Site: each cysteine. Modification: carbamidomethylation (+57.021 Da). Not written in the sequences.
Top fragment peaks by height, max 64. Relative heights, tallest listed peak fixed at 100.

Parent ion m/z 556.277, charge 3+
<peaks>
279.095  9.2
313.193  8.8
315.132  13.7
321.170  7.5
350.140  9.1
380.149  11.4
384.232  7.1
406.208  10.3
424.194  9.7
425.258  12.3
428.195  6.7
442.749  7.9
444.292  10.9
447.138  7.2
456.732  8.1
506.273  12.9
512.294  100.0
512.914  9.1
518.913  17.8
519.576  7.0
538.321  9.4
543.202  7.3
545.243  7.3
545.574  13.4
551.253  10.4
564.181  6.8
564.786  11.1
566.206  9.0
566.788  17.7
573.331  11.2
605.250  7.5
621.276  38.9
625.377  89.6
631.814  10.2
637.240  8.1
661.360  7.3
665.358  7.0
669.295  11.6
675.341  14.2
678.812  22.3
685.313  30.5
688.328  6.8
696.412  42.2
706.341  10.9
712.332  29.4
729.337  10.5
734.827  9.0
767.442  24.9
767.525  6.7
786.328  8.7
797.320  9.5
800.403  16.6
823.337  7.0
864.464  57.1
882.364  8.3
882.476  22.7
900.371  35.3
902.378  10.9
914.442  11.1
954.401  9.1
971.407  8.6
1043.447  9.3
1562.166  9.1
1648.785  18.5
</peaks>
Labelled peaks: y4 (512.294); y5 (625.377); y8-18 (864.464); y6 (696.412); b7 (900.371); y7 (767.442); y8 (882.476); y10^2+ (566.788); y3 (425.258); b3 (406.208); internal YD (279.095); y5^2+ (313.193); b8 (971.407); b7-18 (882.364); b5-17 (605.250); y7^2+ (384.232)
Peptide call: NKYESYDAALSLHR, firm
Chemical formula: C73H111N21O24
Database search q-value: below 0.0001
Species: Saccharomyces cerevisiae
Measured neutral mass: 1665.809 Da
Residues whose order the peaks leave open: N1-Y3, S5-Y6, L12-R14

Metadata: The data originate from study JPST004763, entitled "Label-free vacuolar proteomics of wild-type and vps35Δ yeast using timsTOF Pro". The biological source of the sample is Saccharomyces cerevisiae. Digestion was done with trypsin. Acquired on timsTOF Pro.